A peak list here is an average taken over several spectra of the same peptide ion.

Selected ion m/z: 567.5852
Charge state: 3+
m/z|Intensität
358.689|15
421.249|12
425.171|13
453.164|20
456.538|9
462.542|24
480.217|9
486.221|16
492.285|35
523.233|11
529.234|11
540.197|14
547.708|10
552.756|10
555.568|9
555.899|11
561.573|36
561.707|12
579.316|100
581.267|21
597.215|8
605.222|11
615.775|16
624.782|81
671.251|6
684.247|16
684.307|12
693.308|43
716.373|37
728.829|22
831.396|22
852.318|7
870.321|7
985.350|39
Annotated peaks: {"358.689": "y6++", "421.249": "y3+", "425.171": "a4+", "453.164": "b4+", "462.542": "y12+++", "486.221": "y13+++", "492.285": "y4+", "529.234": "y14+++", "540.197": "b5+", "552.756": "y9++", "561.573": "prec-H2O+++", "561.707": "b10++", "579.316": "y5+", "581.267": "y10++", "597.215": "b6+", "605.222": "b11++", "615.775": "y11-H2O++", "624.782": "y11++", "684.247": "b7+", "684.307": "y12-H2O++", "693.308": "y12++", "716.373": "y6+", "728.829": "y13++", "831.396": "y7+", "852.318": "b8-H2O+", "870.321": "b8+", "985.350": "b9+"}
Best candidate: DEAHSGSWDHSAFVR
Confidence in the match: 99%
Modifications: none; Molecular formula: C73H101N23O25; Monoisotopic mass: 1699.7339 Da; Bonds covered: 12 of 14; Residues whose order the peaks leave open: F13-R15

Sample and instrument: The sample was sourced from Zea mays. Fragmentation by CID.